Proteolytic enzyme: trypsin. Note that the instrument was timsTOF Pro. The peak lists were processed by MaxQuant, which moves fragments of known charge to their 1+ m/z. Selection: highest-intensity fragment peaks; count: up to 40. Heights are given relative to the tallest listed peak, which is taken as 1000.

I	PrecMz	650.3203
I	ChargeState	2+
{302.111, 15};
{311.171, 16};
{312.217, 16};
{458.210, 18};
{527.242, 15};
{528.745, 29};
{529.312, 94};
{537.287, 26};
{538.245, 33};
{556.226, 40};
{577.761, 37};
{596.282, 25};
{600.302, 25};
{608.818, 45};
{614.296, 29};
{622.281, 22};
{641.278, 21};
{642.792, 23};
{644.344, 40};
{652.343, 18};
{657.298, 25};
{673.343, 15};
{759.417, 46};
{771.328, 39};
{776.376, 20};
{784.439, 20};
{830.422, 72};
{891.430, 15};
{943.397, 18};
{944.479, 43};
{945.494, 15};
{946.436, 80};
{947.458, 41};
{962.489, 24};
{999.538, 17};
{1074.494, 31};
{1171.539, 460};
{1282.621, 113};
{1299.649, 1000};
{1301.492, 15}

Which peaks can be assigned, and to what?
528.745 [b8++], 529.312 [y4], 577.761 [y9-NH3++], 644.344 [y5], 771.328 [b6], 830.422 [y6], 1074.494 [y8], 1171.539 [y9], 1299.649 [precursor]

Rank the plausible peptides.
KPEDWDERPK 99%

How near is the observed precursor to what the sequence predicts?
m/z (calc) = 650.3200; error = +0.4 ppm.

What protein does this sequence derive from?
Calnexin (Canx, P35564), residues 284 to 293.